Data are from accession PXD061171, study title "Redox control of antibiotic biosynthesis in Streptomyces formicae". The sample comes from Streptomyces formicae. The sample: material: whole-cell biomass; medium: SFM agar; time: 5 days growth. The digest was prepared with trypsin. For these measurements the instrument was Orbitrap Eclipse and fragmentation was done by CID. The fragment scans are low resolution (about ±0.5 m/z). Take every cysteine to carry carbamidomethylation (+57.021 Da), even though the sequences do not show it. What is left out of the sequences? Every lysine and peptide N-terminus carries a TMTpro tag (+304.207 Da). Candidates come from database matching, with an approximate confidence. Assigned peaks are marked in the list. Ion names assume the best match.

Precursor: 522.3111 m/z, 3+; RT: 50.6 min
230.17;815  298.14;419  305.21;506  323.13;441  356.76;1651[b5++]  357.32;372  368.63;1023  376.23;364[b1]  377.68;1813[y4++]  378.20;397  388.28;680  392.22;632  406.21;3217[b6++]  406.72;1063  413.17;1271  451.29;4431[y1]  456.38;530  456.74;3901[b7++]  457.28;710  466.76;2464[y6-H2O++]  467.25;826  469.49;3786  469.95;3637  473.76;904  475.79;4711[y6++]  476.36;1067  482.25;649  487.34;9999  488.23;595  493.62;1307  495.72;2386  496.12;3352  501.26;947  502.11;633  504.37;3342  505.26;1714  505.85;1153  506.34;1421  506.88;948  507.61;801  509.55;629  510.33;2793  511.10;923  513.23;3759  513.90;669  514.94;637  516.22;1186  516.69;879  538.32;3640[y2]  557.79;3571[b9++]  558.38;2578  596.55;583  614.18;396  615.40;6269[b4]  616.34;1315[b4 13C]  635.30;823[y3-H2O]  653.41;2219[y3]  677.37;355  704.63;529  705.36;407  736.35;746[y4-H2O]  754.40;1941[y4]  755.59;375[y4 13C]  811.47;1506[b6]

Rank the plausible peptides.
APAAPVTDSK (prob. 0.99)